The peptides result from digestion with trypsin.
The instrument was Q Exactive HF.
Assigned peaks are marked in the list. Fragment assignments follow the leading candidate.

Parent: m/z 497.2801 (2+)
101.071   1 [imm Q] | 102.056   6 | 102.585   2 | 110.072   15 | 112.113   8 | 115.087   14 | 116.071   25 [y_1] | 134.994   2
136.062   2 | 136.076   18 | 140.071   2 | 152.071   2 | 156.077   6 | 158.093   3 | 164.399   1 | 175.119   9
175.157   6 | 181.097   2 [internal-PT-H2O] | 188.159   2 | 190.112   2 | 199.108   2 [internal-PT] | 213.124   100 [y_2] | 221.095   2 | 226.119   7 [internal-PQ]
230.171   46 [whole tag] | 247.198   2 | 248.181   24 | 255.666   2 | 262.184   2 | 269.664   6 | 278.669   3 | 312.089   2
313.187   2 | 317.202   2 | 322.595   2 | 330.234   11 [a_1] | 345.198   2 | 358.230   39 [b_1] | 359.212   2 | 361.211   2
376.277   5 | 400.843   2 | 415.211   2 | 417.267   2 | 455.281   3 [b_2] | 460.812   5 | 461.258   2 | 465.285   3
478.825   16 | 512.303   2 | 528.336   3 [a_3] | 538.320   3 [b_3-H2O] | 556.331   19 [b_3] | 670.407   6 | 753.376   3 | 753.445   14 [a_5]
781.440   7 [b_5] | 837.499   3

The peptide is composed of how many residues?
7 amino acid residues.

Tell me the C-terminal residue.
Residue: proline (P).

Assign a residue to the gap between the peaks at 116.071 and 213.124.
The two peaks differ by 97.053; this matches proline (P), residue mass 97.053.

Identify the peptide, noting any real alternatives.
[TMT6plex]-QPTPQPP
Confidence: high, 95%

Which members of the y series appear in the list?
y1 and y2.

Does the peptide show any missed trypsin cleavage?
None were missed.